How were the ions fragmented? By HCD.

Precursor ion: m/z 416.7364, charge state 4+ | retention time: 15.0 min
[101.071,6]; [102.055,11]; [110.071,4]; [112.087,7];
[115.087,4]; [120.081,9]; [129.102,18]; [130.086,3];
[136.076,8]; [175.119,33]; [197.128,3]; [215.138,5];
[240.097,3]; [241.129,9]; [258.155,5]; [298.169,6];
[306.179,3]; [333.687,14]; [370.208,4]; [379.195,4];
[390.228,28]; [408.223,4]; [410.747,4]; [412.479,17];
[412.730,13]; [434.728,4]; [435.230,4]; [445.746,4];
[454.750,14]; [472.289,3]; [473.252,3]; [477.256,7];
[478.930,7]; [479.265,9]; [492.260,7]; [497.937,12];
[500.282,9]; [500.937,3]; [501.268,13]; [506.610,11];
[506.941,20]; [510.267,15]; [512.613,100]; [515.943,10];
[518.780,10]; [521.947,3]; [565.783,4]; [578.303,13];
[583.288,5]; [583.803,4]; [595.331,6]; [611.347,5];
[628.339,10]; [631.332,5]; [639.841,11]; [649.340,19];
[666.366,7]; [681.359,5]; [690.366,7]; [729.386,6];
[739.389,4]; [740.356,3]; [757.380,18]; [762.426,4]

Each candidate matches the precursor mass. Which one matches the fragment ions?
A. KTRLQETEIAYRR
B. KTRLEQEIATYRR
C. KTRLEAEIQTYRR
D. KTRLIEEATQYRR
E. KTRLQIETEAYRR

Chosen: B (KTRLEQEIATYRR). Number of matched b and y ions: 5 for A, 11 for B, 7 for C, 4 for D and 4 for E.

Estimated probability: 99%
Peaks accounted for:
m/z 101.071: immonium Q
m/z 102.055: immonium E
m/z 112.087: immonium R-17
m/z 136.076: immonium Y
m/z 175.119: y1
m/z 258.155: internal-TR
m/z 298.169: y4^2
m/z 306.179: b5-17^2
m/z 333.687: y5^2
m/z 370.208: b6-17^2
m/z 390.228: y6^2
m/z 412.479: parent-17^4
m/z 412.730: parent-17^4 iso1
m/z 434.728: b7-17^2
m/z 435.230: b7-17^2 iso1
m/z 445.746: y7-18^2
m/z 454.750: y7^2
m/z 477.256: y3-17
m/z 478.930: y11^3
m/z 479.265: y11^3 iso1
m/z 500.282: internal-TRLE
m/z 510.267: y8-17^2
m/z 512.613: y12^3
m/z 518.780: y8^2
m/z 578.303: y4-17
m/z 595.331: y4
m/z 611.347: b5-17
m/z 631.332: y10-17^2
m/z 639.841: y10^2
m/z 649.340: y5-17
m/z 666.366: y5
m/z 762.426: y6-17